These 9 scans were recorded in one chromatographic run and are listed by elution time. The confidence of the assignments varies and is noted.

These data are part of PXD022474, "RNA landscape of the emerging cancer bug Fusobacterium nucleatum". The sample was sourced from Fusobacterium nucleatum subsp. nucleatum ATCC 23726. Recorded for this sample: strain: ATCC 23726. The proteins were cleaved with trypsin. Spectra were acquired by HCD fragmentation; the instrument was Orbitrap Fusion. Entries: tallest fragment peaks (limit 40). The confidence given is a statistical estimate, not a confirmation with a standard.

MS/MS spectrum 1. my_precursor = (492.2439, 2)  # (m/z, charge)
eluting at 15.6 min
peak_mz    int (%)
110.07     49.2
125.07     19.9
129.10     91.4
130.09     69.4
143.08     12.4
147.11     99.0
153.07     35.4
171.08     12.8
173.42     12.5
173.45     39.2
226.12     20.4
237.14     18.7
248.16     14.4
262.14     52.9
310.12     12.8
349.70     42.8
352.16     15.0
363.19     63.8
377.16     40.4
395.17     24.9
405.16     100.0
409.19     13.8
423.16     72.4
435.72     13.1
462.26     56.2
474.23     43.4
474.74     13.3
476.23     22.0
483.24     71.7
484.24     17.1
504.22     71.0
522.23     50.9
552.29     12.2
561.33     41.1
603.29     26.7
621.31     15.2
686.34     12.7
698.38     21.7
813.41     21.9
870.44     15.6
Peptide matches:
1) (ac)-AGDHVVTDK | 0.90
Matched intensity: 82%
Bond coverage: 8 of 8
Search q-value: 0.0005
Measured neutral mass: 982.473 Da
Interpreted peaks: {"b4-H2O": 405.16, "y1": 147.11, "y1-H2O": 129.10, "b4": 423.16, "parent-H2O++": 483.24, "b5-H2O": 504.22, "y1-NH3": 130.09, "y3": 363.19, "y4": 462.26, "y2": 262.14, "b5": 522.23, "immonium H": 110.07, "y6++": 349.70, "y5": 561.33, "b2-H2O": 153.07, "b6-H2O": 603.29, "a4": 395.17, "y7": 813.41, "y6": 698.38, "internal-HV": 237.14, "y8": 870.44, "b6": 621.31, "internal-DHV": 352.16, "internal-GDHV": 409.19, "y8++": 435.72, "internal-GDH": 310.12, "b2": 171.08, "a2": 143.08}

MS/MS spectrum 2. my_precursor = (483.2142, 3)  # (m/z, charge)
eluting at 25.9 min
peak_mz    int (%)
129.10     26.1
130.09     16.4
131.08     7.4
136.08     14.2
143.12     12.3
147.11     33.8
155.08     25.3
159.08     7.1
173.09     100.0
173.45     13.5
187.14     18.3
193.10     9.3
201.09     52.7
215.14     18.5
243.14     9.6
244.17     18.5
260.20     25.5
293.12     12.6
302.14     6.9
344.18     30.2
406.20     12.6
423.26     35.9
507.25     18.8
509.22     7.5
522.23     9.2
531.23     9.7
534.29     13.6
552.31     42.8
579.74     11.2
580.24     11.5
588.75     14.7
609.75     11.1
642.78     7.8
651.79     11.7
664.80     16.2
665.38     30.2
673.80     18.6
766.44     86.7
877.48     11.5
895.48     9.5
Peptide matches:
1) TGIDSELGYETPK with a calcium ion in place of two protons (+37.947 Da); the site is not settled | 0.90
Measured neutral mass: 1446.621 Da
Interpreted peaks: {"y1": 147.11, "y1-H2O": 129.10, "y12++": 673.80, "y2": 244.17, "y1-NH3": 130.09, "y12-H2O++": 664.80, "y10++": 588.75, "immonium Y": 136.08, "y10-NH3++": 580.24, "y10-H2O++": 579.74, "y9++": 531.23, "y9-H2O++": 522.23, "a2": 131.08, "b2": 159.08}

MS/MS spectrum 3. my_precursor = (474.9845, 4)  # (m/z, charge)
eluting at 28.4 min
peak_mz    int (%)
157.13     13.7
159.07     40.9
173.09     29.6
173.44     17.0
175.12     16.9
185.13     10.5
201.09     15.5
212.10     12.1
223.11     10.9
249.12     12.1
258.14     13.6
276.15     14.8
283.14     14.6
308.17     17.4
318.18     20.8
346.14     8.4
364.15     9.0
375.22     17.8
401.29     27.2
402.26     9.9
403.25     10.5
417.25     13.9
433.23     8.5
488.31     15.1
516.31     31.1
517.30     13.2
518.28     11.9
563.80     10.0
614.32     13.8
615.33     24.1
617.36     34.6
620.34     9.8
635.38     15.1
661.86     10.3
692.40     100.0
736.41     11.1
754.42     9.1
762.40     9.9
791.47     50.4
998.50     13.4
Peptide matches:
1) (+26)-SSYFM(ox)LKDEHTDLLR | 0.85
Matched intensity: 31%
Bond coverage: 10 of 14
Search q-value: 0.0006
Measured neutral mass: 1895.909 Da
Interpreted peaks: {"y5": 617.36, "y4": 516.31, "a2": 173.09, "y3": 401.29, "y1": 175.12, "b2": 201.09, "y8": 998.50, "y6-H2O": 736.41, "y9++": 563.80, "y10++": 620.34, "y6": 754.42, "b3": 364.15, "y7-H2O++": 433.23, "b3-H2O": 346.14}

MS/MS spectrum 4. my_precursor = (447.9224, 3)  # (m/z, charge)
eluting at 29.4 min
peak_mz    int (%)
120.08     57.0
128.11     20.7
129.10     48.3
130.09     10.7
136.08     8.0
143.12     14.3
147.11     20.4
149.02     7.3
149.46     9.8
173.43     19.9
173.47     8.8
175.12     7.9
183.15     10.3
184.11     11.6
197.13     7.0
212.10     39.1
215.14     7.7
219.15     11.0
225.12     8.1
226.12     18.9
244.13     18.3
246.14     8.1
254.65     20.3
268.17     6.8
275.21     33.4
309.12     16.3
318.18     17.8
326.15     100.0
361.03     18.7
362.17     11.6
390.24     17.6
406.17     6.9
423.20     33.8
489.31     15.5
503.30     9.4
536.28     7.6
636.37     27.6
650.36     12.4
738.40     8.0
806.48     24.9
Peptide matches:
1) (+26)-ANNPIGIFVDKK | 0.85
Matched intensity: 69%
Bond coverage: 9 of 11
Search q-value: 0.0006
Measured neutral mass: 1340.745 Da
Interpreted peaks: {"b3": 326.15, "immonium F": 120.08, "y1-H2O": 129.10, "b2": 212.10, "b4": 423.20, "y2": 275.21, "y5": 636.37, "y7": 806.48, "y1": 147.11, "internal-DK": 244.13, "internal-GIF": 318.18, "y3": 390.24, "b3-NH3": 309.12, "y4": 489.31, "internal-FVD": 362.17, "a2": 184.11, "y1-NH3": 130.09, "b5": 536.28, "b4-NH3": 406.17, "internal-PIG": 268.17}

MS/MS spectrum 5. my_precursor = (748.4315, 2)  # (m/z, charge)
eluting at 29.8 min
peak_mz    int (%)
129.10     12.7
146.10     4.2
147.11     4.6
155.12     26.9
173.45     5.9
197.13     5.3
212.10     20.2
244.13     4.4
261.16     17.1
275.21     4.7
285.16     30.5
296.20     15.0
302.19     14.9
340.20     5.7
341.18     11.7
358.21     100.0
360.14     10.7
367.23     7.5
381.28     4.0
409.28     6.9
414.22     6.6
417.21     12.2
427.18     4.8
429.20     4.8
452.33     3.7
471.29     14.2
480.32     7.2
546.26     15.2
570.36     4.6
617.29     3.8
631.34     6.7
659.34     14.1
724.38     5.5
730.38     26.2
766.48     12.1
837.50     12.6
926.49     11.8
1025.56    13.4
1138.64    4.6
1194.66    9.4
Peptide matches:
1) (+26)-FKDEIAPVVIPNK | 0.85
Matched intensity: 82%
Bond coverage: 11 of 12
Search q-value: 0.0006
Measured neutral mass: 1494.848 Da
Interpreted peaks: {"y3": 358.21, "b2-NH3": 285.16, "b6": 730.38, "internal-PN": 212.10, "y2": 261.16, "b4": 546.26, "internal-PVV": 296.20, "b2": 302.19, "y4": 471.29, "b5": 659.34, "b9": 1025.56, "y1-H2O": 129.10, "b3": 417.21, "y7": 766.48, "b8": 926.49, "y3-NH3": 341.18, "y11": 1194.66, "internal-APVV": 367.23, "internal-PVVI": 409.28, "a5": 631.34, "b7++": 414.22, "y3-H2O": 340.20, "internal-PV": 197.13, "internal-DEIA": 429.20, "y1": 147.11, "y5": 570.36, "b10": 1138.64, "y2-NH3": 244.13, "a1": 146.10}

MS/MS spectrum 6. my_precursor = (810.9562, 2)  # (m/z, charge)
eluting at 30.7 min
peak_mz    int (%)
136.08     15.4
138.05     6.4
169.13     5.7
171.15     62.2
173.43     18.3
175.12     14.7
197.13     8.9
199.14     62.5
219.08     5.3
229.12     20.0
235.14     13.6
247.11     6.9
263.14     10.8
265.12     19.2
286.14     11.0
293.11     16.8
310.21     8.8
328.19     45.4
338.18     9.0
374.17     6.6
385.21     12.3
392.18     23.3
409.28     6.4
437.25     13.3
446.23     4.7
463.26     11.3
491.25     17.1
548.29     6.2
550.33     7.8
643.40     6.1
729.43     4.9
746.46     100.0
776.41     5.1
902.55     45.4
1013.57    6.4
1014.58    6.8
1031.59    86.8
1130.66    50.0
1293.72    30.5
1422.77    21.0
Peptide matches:
1) VVEYVEK(fo)PVIVYR | 0.90
Matched intensity: 92%
Bond coverage: 10 of 12
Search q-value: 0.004
Measured neutral mass: 1619.898 Da
Interpreted peaks: {"y6": 746.46, "y8": 1031.59, "b2": 199.14, "a2": 171.15, "y9": 1130.66, "b3": 328.19, "y7": 902.55, "y10": 1293.72, "internal-VEY": 392.18, "y11": 1422.77, "internal-VE": 229.12, "internal-EY-CO": 265.12, "b4": 491.25, "internal-EY": 293.11, "immonium Y": 136.08, "y1": 175.12, "internal-YV-CO": 235.14, "y3": 437.25, "internal-VEK(fo)": 385.21, "internal-EK(fo)": 286.14, "internal-YV": 263.14, "y2": 338.18, "internal-PV": 197.13, "internal-PVI": 310.21, "y4": 550.33, "y8-H2O isotope": 1014.58, "internal-VEY-H2O": 374.17, "internal-PVIV": 409.28, "y8-H2O": 1013.57, "internal-PV-CO": 169.13, "y6-NH3": 729.43}

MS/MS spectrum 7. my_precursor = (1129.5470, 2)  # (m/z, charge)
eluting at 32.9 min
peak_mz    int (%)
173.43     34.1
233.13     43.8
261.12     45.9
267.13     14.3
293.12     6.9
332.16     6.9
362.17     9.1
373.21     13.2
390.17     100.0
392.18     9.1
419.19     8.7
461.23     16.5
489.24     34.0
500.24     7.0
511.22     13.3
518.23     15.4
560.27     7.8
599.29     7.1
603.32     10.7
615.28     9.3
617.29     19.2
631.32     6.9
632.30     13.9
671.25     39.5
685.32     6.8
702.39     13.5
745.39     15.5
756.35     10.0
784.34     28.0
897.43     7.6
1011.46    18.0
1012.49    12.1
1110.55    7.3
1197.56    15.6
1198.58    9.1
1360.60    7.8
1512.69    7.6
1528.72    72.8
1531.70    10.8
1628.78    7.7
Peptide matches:
1) AGIPYEVPAYSVNIIC(cam)GSGM(diox)K | 0.85
Matched intensity: 55%
Bond coverage: 10 of 20
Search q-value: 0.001
Measured neutral mass: 2257.079 Da
Interpreted peaks: {"internal-PYE": 390.17, "y14": 1528.72, "y6": 671.25, "internal-PYEV": 489.24, "y7": 784.34, "y9": 1011.46, "y11": 1197.56, "y5": 511.22, "a6": 603.32, "y14-NH3++": 756.35, "internal-YEV": 392.18, "internal-PAYS": 419.19, "y12": 1360.60, "y8": 897.43, "y10": 1110.55, "y11++": 599.29, "y2-NH3": 293.12, "internal-PAY": 332.16, "b6": 631.32}

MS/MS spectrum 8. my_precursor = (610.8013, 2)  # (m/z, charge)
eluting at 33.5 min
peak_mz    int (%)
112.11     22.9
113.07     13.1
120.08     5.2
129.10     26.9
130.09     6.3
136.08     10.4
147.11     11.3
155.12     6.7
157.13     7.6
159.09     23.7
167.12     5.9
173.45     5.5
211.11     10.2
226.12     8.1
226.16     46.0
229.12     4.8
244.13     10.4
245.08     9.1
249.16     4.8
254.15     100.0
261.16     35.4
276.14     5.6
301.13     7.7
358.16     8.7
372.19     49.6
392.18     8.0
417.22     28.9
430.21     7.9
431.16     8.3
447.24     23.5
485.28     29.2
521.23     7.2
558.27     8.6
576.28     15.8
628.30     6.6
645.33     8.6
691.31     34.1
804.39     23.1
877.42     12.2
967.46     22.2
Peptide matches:
1) (+26)-LNYLDEWNK | 0.90
Matched intensity: 74%
Bond coverage: 7 of 8
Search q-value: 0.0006
Measured neutral mass: 1219.588 Da
Interpreted peaks: {"b2": 254.15, "a2": 226.16, "y2": 261.16, "y5": 691.31, "b3": 417.22, "y1-H2O": 129.10, "immonium W": 159.09, "y3": 447.24, "y6": 804.39, "a1": 112.11, "y7": 967.46, "y4": 576.28, "y1": 147.11, "immonium Y": 136.08, "y2-NH3": 244.13, "internal-DE": 245.08, "internal-LDE": 358.16, "b5": 645.33, "y4-H2O": 558.27, "internal-YLD": 392.18, "internal-WN": 301.13, "internal-YLDE": 521.23, "b5-NH3": 628.30, "y1-NH3": 130.09, "internal-LD": 229.12}

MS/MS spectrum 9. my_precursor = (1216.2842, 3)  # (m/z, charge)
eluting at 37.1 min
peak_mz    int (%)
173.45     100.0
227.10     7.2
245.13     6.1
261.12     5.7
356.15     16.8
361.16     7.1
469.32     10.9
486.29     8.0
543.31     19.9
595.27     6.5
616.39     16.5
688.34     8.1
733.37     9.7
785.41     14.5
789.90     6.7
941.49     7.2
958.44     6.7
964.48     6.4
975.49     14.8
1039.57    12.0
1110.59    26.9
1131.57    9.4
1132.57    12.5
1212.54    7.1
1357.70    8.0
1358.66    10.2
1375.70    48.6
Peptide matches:
1) KAVGIFPYYAPEEIVYAGGM(ox)VPFGVW(kyn)GGQGPIEK | 0.40
Measured neutral mass: 3645.831 Da
Interpreted peaks: {"y13": 1375.70, "b10": 1110.59, "y5": 543.31, "b6": 616.39, "y9": 975.49, "y8": 785.41, "y11 isotope": 1132.57, "b9": 1039.57, "b5": 469.32, "y13-NH3": 1358.66, "b13++": 733.37, "y11": 1131.57, "y4": 486.29, "y13-H2O": 1357.70, "internal-PE": 227.10, "b14++": 789.90, "internal-FP": 245.13, "internal-PY": 261.12}